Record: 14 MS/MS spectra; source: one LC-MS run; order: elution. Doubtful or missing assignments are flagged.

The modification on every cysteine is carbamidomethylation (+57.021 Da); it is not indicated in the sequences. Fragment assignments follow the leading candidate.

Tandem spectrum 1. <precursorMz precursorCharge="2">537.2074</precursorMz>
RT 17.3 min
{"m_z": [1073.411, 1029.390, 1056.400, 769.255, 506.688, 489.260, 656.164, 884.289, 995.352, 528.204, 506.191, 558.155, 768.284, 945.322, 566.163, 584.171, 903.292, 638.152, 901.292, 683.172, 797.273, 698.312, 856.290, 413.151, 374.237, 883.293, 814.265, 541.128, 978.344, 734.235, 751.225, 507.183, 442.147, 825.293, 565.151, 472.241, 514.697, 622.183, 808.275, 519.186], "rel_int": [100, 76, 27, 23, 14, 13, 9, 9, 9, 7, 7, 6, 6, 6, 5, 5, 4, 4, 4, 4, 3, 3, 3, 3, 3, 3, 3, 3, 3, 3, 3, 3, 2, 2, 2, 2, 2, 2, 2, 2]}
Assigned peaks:
y3 +INK 374.237
y4 +D 489.260
y6 +PE[+52.9115] 768.284
y4-NH3 472.241
precursor-H2O++ 528.204
precursor 1073.411
Best candidate: GFTPEDINK, carrying an iron(III) ion in place of three protons (+52.911 Da) at an undetermined site (confidence 0.40)
Observed mass: 1072.400 Da

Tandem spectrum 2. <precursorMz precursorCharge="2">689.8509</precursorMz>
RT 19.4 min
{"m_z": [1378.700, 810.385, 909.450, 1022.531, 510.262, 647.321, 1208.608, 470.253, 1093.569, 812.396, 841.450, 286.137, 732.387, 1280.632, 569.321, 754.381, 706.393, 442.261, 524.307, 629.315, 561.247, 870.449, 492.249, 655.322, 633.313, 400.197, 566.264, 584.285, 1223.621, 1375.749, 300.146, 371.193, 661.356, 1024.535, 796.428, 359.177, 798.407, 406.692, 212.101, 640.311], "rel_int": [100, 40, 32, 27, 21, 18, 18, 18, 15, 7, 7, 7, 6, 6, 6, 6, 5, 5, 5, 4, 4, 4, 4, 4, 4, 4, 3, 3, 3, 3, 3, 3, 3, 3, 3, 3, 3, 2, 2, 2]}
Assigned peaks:
y5 510.262
y6 +H 647.321
y7 +Y 810.385
y8 +V 909.450
y9 +L 1022.531
y10 +A 1093.569
b3 +VAD 286.137
b5 +AL 470.253
b6 +V 569.321
b7 +Y 732.387
b12 1223.621
y5-H2O 492.249
y6-H2O 629.315
a5 442.261
precursor 1378.700
int VYH 400.197
Best candidate: VADALVYHPSVAH (confidence 0.99)
Elemental formula: C63H95N17O18; Intensity explained: 75%; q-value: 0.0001; Taxon: Periconia digitata; Observed mass: 1377.687 Da; Order not shown by the fragments: V1-D3, P9-A12

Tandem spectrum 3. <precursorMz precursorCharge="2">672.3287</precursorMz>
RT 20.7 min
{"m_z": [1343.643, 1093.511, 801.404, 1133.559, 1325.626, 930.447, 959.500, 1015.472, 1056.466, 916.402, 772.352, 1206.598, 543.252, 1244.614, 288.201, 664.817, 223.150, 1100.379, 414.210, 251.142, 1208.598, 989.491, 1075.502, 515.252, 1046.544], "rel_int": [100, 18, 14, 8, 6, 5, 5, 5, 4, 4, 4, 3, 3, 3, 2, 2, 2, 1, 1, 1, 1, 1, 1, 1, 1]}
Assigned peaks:
y2 +IR 288.201
y7 801.404
y8 +E 930.447
y9 +Y 1093.511
y10 +L 1206.598
b3 +HLY 414.210
b4 +E 543.252
b9 1056.466
y9-H2O 1075.502
precursor 1343.643
Best candidate: HLYEPSVDDIR (confidence 0.99)
Elemental formula: C59H90N16O20; Intensity explained: 77%; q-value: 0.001; Taxon: Periconia digitata; Observed mass: 1342.643 Da; Order not shown by the fragments: P5-D9, I10-R11

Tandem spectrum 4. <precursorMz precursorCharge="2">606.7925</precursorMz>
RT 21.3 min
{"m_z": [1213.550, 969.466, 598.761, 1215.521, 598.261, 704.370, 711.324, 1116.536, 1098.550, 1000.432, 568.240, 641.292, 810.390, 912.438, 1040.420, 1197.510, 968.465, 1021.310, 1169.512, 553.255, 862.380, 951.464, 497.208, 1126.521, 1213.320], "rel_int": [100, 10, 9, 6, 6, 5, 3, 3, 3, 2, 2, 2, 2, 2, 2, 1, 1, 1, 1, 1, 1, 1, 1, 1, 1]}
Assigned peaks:
y5 553.255
y7 +AS 711.324
y8 +V 810.390
y10 +GT 968.465
b9 862.380
Best candidate: PFGTVASSDGFK (confidence 0.90)
Elemental formula: C55H81N13O18; Intensity explained: 5%; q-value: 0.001; Taxon: Periconia digitata; Observed mass: 1211.570 Da; Order not shown by the fragments: P1-F2, G3-T4, A6-S7, S8-D9, G10-K12

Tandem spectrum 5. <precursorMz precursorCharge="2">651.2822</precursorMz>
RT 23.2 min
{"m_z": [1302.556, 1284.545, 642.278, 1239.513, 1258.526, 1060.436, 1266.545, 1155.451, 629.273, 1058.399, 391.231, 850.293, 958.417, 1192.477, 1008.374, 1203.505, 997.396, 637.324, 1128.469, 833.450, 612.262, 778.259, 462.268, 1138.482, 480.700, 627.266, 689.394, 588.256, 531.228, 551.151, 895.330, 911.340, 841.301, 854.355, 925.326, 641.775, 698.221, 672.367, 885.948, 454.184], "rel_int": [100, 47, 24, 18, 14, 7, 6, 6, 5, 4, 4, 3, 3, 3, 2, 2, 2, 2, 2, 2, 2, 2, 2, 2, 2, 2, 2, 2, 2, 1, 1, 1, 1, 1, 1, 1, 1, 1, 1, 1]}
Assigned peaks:
y3 +PFK 391.231
y4 +A 462.268
y6 +QV 689.394
b8 911.340
b9 +P 1008.374
b10 +F 1155.451
y6-NH3 672.367
precursor-H2O++ 642.278
Best candidate: ELTSEQVAPFK, carrying an iron(III) ion in place of three protons (+52.911 Da) at an undetermined site (confidence 0.40)
Observed mass: 1300.550 Da

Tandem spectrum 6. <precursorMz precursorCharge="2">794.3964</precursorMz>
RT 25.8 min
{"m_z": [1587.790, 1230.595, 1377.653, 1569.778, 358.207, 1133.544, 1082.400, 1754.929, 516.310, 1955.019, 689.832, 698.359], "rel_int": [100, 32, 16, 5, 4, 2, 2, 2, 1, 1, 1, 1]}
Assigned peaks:
y4 516.310
y10 1133.544
y11 +P 1230.595
y12 +F 1377.653
b3 +PLF 358.207
precursor 1587.790
Best candidate: PLFPGTTNEDQLQK (confidence 0.90)
Elemental formula: C70H110N18O24; Intensity explained: 93%; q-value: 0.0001; Taxon: Periconia digitata; Observed mass: 1586.778 Da; Order not shown by the fragments: P1-L2, G5-D10, Q11-K14

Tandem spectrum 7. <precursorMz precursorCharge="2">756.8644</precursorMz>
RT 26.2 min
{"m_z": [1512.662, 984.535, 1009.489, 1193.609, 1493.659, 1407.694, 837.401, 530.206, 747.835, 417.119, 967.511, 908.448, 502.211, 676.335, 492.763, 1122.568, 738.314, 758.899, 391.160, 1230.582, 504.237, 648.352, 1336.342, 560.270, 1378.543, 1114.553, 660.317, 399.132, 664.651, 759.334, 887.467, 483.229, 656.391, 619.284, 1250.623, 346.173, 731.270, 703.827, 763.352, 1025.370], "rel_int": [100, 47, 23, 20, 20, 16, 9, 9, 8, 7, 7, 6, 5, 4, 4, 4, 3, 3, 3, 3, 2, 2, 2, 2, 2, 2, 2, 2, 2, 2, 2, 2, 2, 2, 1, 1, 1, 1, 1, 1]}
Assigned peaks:
y9 837.401
y10 +A 908.448
y11 +T 1009.489
y12 +I 1122.568
y13 +A 1193.609
y14 +G 1250.623
b4 391.160
b5 +I 504.237
b7 +TA 676.335
b8 +S 763.352
Best candidate: FDGAITASGAGEFAAK (confidence 0.90)
Elemental formula: C67H101N17O23; Intensity explained: 22%; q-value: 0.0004; Taxon: Periconia digitata; Observed mass: 1511.714 Da; Order not shown by the fragments: F1-D2, G9-K16

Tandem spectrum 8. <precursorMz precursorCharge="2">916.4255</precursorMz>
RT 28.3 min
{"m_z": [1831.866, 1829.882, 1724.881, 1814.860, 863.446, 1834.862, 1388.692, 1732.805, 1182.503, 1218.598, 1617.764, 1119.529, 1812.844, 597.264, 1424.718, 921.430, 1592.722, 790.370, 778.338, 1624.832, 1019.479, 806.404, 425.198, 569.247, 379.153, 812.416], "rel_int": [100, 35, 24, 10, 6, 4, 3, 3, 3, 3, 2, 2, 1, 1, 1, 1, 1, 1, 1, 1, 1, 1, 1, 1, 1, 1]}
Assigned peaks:
y3 +YDK 425.198
y6 +DHI 790.370
y9 +TVE 1119.529
y10 +V 1218.598
y12 +GI 1388.692
y14 +NN[+0.9840] 1617.764
y15 +D 1732.805
precursor 1831.866
Best candidate: VDNN[+0.9840]GIVTVEDHIYDK (confidence 0.75); else VDN[+0.9840]NGIVTVEDHIYDK (confidence 0.15)
Too few site-determining ions to place the modification firmly.
Taxon: Periconia digitata; Observed mass: 1830.836 Da

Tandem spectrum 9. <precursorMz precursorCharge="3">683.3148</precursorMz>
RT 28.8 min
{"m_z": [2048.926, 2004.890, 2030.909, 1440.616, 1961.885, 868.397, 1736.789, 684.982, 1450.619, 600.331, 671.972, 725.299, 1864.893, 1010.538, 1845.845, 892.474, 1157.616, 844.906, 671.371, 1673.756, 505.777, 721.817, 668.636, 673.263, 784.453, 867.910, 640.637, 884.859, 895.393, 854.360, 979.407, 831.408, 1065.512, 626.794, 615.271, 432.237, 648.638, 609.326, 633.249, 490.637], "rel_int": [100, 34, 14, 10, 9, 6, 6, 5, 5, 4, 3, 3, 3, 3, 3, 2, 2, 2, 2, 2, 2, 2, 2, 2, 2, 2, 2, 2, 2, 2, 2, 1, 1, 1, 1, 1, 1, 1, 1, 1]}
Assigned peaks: no assignments
Best candidate: no reliable match
Observed mass: 2046.923 Da

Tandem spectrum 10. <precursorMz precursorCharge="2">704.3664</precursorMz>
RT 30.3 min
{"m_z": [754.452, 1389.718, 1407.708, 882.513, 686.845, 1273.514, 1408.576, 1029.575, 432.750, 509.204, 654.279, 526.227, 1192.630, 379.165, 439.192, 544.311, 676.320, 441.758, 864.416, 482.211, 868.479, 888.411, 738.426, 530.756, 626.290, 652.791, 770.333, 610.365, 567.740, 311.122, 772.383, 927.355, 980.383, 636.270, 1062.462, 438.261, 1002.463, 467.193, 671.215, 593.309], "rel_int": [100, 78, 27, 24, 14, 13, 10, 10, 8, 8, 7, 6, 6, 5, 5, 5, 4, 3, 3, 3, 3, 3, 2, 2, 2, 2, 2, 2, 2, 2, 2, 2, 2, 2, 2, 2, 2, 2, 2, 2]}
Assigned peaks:
y5 544.311
y7 +PI 754.452
y8 +Q 882.513
y8++ 441.758
y9 +F 1029.575
y10 +Y 1192.630
b3 +QSY 379.165
b4 +F 526.227
b5 +Q 654.279
b7 +PI 864.416
b4-NH3 509.204
b5-H2O 636.270
a5 626.290
int YFQ 439.192
Best candidate: QSYFQPIINAAR (confidence 0.90)
Elemental formula: C64H98N18O18; Intensity explained: 48%; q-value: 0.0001; Taxon: Periconia digitata; Observed mass: 1406.718 Da; Order not shown by the fragments: Q1-S2, P6-I7, I8-R12

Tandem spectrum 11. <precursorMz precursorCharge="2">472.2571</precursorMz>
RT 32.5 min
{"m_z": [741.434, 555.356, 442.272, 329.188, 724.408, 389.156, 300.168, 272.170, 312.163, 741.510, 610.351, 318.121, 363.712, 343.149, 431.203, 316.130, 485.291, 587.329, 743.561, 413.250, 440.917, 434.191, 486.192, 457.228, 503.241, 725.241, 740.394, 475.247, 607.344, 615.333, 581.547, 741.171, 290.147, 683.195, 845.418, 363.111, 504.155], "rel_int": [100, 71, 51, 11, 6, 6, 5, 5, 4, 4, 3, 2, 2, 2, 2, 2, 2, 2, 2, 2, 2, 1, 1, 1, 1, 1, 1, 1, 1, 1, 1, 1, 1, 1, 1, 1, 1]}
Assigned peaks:
y3 +PGR 329.188
y4 +L 442.272
y5 +L 555.356
y6 +W 741.434
b3 +AMW 389.156
b5 +LL 615.333
y3-NH3 312.163
y6-NH3 724.408
a5 587.329
int WL 300.168
int WLL 413.250
Best candidate: AMWLLPGR (confidence 0.98)
Elemental formula: C44H70N12O9S; Intensity explained: 85%; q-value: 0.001; Taxon: Periconia digitata; Observed mass: 942.500 Da; Order not shown by the fragments: A1-M2, P6-R8

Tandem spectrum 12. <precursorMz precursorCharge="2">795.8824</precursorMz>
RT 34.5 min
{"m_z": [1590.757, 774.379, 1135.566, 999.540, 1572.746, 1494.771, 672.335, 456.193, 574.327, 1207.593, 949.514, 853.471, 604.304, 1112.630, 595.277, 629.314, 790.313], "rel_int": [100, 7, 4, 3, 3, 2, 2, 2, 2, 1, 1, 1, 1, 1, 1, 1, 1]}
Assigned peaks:
y6 574.327
y11 1135.566
y13++ +AH 672.335
b4 456.193
precursor 1590.757
Best candidate: [+43.0058]-GFAHADFIDVASAAR (confidence 0.35)
Observed mass: 1589.750 Da

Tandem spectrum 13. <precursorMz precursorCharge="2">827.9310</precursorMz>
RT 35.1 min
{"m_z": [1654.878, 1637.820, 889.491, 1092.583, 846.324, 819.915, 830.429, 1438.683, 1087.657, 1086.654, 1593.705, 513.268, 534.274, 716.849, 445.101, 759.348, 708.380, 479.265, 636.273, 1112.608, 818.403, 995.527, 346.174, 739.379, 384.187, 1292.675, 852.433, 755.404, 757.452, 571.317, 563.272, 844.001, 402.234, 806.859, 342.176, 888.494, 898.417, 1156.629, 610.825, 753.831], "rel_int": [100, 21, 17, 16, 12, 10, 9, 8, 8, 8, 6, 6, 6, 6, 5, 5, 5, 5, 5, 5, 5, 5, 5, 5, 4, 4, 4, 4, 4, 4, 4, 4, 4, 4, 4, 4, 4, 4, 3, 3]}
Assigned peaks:
y7 757.452
y8 +M 888.494
y10 +GF 1092.583
y11++ +Q 610.825
b8 898.417
b3-H2O 346.174
Best candidate: ISYAQGFMLIQNAAK (confidence 0.90)
Elemental formula: C75H119N19O21S; Intensity explained: 10%; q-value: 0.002; Taxon: Periconia digitata; Observed mass: 1653.847 Da; Order not shown by the fragments: I1-A4, G6-F7, L9-K15

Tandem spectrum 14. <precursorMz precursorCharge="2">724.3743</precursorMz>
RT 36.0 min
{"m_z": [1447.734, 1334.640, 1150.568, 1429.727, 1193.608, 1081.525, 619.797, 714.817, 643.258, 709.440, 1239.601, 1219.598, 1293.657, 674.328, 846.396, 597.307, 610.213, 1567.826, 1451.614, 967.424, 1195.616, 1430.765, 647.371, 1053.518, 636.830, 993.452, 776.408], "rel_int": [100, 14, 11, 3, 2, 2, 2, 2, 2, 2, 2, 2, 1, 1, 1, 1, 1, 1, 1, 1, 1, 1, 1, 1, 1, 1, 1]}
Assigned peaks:
y10 1053.518
y11 +P 1150.568
y13 +PS 1334.640
b10 967.424
b12 +LL 1193.608
y12-H2O 1219.598
precursor 1447.734
Best candidate: LPSPDDDGLGLLVH (confidence 0.85)
Elemental formula: C64H102N16O22; Intensity explained: 82%; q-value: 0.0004; Taxon: Periconia digitata; Observed mass: 1446.734 Da; Order not shown by the fragments: P2-S3, D5-G10, V13-H14

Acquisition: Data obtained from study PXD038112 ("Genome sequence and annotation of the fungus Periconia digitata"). organism=Periconia digitata. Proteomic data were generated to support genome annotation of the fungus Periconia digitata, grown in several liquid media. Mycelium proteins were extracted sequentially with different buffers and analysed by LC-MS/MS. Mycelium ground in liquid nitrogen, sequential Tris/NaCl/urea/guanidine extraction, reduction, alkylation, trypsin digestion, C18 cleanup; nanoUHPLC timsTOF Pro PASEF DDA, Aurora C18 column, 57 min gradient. Peptides were generated by digestion with trypsin. Recorded on timsTOF Pro.